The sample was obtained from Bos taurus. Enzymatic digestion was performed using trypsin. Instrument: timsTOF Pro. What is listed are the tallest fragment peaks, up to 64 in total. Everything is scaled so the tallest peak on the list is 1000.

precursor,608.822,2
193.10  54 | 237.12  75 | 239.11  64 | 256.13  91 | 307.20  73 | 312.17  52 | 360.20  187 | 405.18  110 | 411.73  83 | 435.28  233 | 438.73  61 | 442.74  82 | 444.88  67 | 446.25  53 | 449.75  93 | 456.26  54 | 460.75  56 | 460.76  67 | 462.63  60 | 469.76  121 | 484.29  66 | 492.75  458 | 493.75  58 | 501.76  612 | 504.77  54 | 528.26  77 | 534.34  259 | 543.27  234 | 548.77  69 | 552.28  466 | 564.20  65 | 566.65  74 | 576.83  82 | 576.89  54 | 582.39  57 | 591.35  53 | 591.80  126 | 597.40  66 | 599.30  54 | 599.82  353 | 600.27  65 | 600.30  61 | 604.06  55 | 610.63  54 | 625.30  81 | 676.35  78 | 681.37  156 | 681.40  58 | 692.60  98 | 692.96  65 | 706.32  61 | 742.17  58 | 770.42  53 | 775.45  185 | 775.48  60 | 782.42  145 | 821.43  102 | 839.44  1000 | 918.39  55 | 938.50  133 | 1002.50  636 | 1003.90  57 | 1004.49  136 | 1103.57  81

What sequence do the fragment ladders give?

The 2+ precursor ion, m/z 608.822, has neutral mass 1215.629 Da.

y-ion series, C-terminus onward, starting at 19.018 (water plus a proton):
y 435.28: +416.26 = a gap of unknown composition
y 534.34: +99.06 = V
y 681.37: +147.03 = M(+15.99)
y 782.42: +101.05 = T
y 839.44: +57.02 = G
y 1002.50: +163.06 = Y
y 1103.57: +101.07 = T
From the final y ion to the whole peptide (MH+): 113.07 = L/I

The steps fix LTYGTM[Oxidation]V[416.26], where a mass stands for residues that they leave open. Each L may be isoleucine.

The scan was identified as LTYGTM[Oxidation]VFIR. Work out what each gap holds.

- FIR: calculated 416.254, observed 416.26
Calculated mass 1215.632 Da; observed 1215.629 Da.

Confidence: 99%
Fragment matches: b3-H2O = 360.20, int. GTM[Oxidation]V = 405.18, y3 = 435.28, y8-CH4SO++ = 469.76, y8-H2O++ = 492.75, y8++ = 501.76, y4 = 534.34, y9-H2O++ = 543.27, y9++ = 552.28, p-H2O++ = 599.82, p-NH3++ = 600.30, y5 = 681.37, y7-CH4SO = 775.45, y6 = 782.42, y7-H2O = 821.43, y7 = 839.44, y8-CH4SO = 938.50, y8 = 1002.50, y9 = 1103.57